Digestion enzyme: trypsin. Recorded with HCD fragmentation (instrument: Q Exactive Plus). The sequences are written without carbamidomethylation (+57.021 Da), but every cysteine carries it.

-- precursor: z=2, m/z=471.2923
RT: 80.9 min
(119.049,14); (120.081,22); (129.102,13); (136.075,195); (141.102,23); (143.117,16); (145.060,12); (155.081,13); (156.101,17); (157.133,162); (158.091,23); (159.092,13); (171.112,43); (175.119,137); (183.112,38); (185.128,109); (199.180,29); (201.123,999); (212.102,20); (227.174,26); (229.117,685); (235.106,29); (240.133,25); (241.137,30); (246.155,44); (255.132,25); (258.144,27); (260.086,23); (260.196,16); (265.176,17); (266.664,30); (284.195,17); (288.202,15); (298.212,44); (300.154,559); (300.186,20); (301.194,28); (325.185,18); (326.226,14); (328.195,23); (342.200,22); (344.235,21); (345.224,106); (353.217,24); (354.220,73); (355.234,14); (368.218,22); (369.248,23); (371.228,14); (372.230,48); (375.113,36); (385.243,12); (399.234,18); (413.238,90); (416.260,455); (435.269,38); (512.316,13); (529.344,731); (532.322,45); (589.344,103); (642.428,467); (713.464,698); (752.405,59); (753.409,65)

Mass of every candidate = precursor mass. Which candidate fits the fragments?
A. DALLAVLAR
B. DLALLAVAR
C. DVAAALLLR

(B)
Number of matched b and y ions: 7 for A, 11 for B and 2 for C.

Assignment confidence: confident, 99%
Ion assignments: 143.117 -> AV-CO internal, 157.133 -> LA-CO internal, 158.091 -> y1-NH3, 171.112 -> AV internal, 175.119 -> y1, 185.128 -> LA internal, 199.180 -> LL-CO internal, 201.123 -> a2, 227.174 -> LL internal, 229.117 -> b2, 246.155 -> y2, 265.176 -> y5 2+, 284.195 -> LAV internal, 298.212 -> LAL internal, 300.154 -> b3, 328.195 -> y3-NH3, 345.224 -> y3, 355.234 -> LAVA internal, 369.248 -> ALLA internal, 385.243 -> a4, 399.234 -> y4-NH3, 413.238 -> b4, 416.260 -> y4, 512.316 -> y5-NH3, 529.344 -> y5, 642.428 -> y6, 713.464 -> y7